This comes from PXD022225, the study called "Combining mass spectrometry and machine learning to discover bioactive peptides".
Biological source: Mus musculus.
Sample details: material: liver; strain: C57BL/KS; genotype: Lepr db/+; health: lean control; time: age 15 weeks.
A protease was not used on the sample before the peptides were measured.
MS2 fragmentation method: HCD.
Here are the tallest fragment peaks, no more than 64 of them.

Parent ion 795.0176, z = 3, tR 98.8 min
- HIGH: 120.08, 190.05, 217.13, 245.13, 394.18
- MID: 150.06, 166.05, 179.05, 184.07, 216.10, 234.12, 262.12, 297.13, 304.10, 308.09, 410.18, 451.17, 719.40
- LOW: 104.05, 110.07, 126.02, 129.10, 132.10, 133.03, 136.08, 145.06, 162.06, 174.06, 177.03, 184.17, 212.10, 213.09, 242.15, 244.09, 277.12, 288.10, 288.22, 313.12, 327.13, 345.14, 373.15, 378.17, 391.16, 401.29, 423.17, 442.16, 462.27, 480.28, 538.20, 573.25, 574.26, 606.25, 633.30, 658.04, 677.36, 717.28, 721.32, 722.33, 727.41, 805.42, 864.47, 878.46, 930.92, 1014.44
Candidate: (ac)-M(ox)NFSGKYQLQSQENFEPFM - 99%
Modified residues: acetylation on the N-terminus and oxidation on M1; Elemental formula: C106H151N25O34S2; Calculated monoisotopic mass: 2382.0297 Da; Precursor mass error: +0.5 ppm; Backbone bonds with an ion: 9 of 18; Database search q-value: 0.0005; Species: Mus musculus; Neutral mass: 2382.031 Da
Fragment annotation: imm M (104.05); imm F (120.08); imm Y (136.08); y1 (150.06); a1 (162.06); b1 (190.05); y2 (297.13); b2 (304.10); SQE-H2O internal (327.13); SQE internal (345.14); ENF-H2O internal (373.15); ENF internal (391.16); y3 (394.18); a3 (423.17); b3 (451.17); b4 (538.20); b15²⁺ (930.92); b8 (1014.44)